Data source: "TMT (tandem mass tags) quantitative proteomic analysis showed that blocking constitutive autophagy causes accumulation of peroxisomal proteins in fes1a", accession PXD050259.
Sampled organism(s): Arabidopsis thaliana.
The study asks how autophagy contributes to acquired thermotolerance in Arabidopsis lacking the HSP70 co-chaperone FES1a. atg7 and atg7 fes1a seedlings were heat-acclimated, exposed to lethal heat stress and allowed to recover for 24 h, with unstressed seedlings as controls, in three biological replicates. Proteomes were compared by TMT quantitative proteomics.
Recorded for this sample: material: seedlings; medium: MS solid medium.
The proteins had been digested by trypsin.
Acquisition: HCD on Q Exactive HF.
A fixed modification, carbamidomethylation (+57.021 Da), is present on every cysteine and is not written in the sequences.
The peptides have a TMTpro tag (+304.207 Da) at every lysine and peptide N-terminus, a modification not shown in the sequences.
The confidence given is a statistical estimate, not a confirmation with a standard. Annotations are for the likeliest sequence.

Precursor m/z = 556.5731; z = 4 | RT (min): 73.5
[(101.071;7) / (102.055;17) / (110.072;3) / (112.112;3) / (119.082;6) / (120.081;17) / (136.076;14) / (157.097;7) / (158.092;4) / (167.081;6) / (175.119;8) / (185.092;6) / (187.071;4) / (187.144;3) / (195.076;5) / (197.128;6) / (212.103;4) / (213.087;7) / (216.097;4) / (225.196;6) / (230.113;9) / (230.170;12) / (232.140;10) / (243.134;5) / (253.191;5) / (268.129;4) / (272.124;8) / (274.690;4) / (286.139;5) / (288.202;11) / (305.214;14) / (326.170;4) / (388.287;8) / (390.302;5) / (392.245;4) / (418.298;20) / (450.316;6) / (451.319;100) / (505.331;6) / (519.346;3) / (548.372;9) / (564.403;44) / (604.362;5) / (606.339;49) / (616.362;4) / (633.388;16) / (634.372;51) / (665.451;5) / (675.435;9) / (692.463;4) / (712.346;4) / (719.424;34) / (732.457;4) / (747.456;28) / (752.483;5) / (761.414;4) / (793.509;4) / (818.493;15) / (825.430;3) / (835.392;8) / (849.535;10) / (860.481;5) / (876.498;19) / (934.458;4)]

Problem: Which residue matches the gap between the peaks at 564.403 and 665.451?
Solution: It works out to 101.048, which fits threonine (T) (residue mass 101.048).

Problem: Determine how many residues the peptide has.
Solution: It has 16 residues.

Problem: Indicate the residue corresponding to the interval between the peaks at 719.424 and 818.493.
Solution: It works out to 99.069, which fits valine (V) (residue mass 99.068).

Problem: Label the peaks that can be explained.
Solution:
451.319 y1
564.403 y2
665.451 y3
752.483 y4
849.535 y5
392.245 b1
606.339 b3
719.424 b4
818.493 b5
268.129 int(VGE-H2O)
272.124 int(VGD)
286.139 int(VGE)
102.055 imm(E)
305.214 intact tag

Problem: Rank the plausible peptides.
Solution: SVDIVVGDVGEPSTLK
Confidence: almost certain, 99%